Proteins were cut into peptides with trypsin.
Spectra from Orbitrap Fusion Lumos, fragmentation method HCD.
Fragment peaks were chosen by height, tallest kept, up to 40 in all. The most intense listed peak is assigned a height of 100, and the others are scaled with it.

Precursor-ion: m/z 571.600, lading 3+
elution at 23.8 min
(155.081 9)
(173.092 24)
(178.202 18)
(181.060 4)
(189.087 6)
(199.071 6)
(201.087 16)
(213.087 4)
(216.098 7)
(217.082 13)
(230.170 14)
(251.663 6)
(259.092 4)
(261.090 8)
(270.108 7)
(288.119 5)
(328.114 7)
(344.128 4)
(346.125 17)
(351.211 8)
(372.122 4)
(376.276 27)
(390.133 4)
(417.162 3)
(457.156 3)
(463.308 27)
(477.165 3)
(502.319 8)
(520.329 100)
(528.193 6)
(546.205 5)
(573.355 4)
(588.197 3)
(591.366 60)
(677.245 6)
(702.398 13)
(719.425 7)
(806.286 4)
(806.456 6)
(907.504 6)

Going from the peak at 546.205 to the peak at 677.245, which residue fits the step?
Gap 131.040: methionine (M), residue mass 131.040.

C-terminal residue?
K, lysine.

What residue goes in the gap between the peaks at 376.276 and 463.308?
They sit 87.032 apart, and that matches serine (S) (residue mass 87.032).

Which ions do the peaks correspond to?
376.276 y1 | 463.308 y2 | 520.329 y3 | 591.366 y4 | 719.425 y5 | 806.456 y6 | 907.504 y7 | 201.087 b2 | 288.119 b3 | 417.162 b4 | 546.205 b5 | 677.245 b6 | 806.286 b7 | 502.319 y3-H2O | 251.663 y3-H2O++ | 573.355 y4-H2O | 702.398 y5-NH3 | 351.211 y5-H2O++ | 270.108 b3-H2O | 528.193 b5-H2O | 173.092 a2 | 189.087 int. TS | 199.071 int. ES-H2O | 216.098 int. SQ | 217.082 int. ES | 259.092 int. EE | 261.090 int. EM | 328.114 int. ESE-H2O | 346.125 int. ESE | 372.122 int. EEM-H2O | 390.133 int. EEM | 477.165 int. SEEM | 230.170 cleaved tag

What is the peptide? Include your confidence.
AESEEMETSQAGSK(tmt)
Confidence: 99%

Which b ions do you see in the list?
b2, b3, b4, b5, b6 and b7.

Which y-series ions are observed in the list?
y1, y2, y3, y4, y5, y6 and y7.

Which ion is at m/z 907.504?
For m/z 907.504, the assignment is y7: the last 7 residues (TSQAGSK), charge 1+.

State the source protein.
Heat shock 70 kDa protein 4 (Hspa4, Q61316), residues 546 to 559.